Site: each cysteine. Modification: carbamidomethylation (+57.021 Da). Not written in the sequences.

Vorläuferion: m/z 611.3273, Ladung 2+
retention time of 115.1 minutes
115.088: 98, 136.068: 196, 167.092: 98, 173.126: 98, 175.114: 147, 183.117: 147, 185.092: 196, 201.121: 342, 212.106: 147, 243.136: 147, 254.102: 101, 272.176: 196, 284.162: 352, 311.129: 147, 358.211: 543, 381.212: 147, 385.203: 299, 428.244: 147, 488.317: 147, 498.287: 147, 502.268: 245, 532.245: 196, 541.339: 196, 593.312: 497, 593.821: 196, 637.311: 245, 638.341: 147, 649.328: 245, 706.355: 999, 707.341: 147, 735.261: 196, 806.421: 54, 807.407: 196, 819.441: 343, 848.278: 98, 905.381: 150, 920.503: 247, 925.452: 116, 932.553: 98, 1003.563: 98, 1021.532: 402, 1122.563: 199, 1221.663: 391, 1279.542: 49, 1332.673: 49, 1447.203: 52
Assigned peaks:
358.211  y3
502.268  y5
649.328  y6
706.355  y7
819.441  y8
1021.532  y10
1122.563  y11
201.121  b2
284.162  b3-H2O
385.203  b4-H2O
498.287  b5-H2O
173.126  a2
185.092  int SP
Candidate peptides:
1. VTTTIGFGSPNK | 0.99
PTMs: none
Molecular formula: C54H88N14O18
Calculated monoisotopic mass: 1220.6401 Da
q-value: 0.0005
Stretches of unproven order: G8-S9, P10-K12

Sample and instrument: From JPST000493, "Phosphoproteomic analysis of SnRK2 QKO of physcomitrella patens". Sample conditions: organism: Physcomitrella patens. The digest was prepared with trypsin. Spectra from TripleTOF 5600.